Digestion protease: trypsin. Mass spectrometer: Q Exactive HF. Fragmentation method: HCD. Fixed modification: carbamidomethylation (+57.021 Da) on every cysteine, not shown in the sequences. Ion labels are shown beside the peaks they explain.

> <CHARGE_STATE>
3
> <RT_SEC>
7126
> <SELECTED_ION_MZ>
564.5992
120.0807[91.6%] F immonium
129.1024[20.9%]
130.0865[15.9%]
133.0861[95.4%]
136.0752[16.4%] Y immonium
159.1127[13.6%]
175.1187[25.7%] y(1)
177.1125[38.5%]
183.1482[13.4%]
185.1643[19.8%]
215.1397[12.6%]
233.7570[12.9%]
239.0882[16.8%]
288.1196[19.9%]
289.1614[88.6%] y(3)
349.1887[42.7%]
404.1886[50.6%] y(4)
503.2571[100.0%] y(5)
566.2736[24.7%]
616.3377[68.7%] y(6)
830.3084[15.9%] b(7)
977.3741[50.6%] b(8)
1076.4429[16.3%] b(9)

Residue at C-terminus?
R (arginine).

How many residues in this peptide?
Residue count: 15.

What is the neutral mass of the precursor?
1690.776 Da, calculated as (m/z − 1.00728) × 3.

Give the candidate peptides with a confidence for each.
DGPEHMYFVIVDGGR (near certain)

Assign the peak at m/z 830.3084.
The signal at m/z 830.3084 corresponds to b(7), namely the first 7 residues (DGPEHMY), charge 1+.

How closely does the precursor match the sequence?
Expected m/z 564.5997; deviation -0.9 ppm.